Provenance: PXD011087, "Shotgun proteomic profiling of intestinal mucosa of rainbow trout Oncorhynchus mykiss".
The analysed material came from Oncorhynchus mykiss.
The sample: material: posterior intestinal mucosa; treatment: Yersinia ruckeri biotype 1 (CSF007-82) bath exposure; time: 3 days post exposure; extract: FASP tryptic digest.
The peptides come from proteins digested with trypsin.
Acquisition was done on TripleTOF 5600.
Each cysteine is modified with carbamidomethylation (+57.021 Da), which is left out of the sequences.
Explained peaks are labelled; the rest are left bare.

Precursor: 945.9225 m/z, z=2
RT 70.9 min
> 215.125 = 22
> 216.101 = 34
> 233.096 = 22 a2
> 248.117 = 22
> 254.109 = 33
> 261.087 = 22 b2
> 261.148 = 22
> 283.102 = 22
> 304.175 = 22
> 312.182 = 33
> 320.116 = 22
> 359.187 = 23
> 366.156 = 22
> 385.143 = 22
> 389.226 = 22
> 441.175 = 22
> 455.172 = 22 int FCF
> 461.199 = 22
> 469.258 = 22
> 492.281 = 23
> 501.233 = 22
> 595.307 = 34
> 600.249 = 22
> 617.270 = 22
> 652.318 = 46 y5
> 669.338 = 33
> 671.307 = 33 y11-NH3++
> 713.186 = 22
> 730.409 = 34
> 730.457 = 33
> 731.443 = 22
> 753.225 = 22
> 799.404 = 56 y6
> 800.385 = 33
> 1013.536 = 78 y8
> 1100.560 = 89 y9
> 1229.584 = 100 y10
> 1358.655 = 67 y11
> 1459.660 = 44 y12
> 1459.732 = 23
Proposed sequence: MEGNTEESTLFCFAVR 0.99
PTMs: only the fixed ones; Calculated mass: 1889.8288 Da; Precursor error: +0.9 ppm; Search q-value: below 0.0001; Residues whose order the peaks leave open: M1-E2, G3-N4, T9-L10, C12-R16